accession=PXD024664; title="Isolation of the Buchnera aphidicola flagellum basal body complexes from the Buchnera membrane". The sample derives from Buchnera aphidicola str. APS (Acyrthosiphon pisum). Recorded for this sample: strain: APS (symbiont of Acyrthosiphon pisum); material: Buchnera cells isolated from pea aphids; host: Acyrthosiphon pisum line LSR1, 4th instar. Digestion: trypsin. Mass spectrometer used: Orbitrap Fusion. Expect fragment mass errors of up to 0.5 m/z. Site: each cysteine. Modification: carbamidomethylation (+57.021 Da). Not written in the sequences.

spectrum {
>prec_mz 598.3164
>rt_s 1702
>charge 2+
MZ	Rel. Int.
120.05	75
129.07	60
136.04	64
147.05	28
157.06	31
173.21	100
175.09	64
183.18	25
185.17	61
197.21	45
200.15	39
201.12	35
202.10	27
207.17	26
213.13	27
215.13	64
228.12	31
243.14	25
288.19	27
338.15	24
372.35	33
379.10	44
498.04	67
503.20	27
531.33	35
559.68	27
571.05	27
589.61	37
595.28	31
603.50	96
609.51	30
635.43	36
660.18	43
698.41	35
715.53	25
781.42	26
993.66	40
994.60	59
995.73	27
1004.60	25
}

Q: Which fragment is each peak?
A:
y1: 175.09
y2: 338.15
y3: 498.04
y1-H2O: 157.06
b8-NH3: 1004.60
a1: 129.07
y5 or b6: 698.41
precursor-H2O++: 589.61
Y immonium: 136.04

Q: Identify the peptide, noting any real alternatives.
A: RLIDLSCYR
Confidence: almost certain

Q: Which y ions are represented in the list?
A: y1, y2 and y3.

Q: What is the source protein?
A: Small ribosomal subunit protein uS13 (rpsM, P57569), residues 79 to 87.

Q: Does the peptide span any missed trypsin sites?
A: 1; cleavage was missed after R1.